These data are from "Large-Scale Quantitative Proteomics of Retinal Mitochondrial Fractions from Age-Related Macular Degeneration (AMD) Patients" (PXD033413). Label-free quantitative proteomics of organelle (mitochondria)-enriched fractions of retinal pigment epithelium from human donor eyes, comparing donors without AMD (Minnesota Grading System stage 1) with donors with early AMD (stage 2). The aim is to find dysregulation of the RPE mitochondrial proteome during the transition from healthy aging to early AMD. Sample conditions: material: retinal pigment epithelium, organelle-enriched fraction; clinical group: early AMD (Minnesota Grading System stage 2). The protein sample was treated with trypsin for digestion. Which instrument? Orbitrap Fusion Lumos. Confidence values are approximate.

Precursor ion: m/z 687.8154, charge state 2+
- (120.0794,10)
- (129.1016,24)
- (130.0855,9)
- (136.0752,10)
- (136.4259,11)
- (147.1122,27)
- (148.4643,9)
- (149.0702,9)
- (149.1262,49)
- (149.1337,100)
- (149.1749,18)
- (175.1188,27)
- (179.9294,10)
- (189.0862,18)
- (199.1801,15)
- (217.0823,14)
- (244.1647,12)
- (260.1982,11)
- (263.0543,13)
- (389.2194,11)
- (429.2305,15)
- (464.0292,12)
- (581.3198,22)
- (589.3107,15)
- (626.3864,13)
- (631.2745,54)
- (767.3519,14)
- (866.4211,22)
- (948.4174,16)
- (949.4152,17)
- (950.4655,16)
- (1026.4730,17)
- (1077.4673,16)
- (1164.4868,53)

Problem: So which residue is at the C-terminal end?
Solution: Lysine, written K.

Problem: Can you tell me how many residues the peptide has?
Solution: Peptide length = 12 residues.

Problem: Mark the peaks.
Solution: y1-H2O at 129.1016, y1-NH3 at 130.0855, y1 at 147.1122, y2 at 260.1982, y5 at 589.3107, y11 2+ at 631.2745, y8 at 948.4174, y8 isotope at 949.4152, y9 at 1077.4673, y10 at 1164.4868

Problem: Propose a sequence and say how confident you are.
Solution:
1. LPSEDDEAEELK (0.99)

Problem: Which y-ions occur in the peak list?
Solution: y1, y2, y5, y8, y9, y10 and y11.

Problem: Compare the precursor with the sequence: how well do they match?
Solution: The m/z calculates to 687.8172, so the error is -2.6 ppm.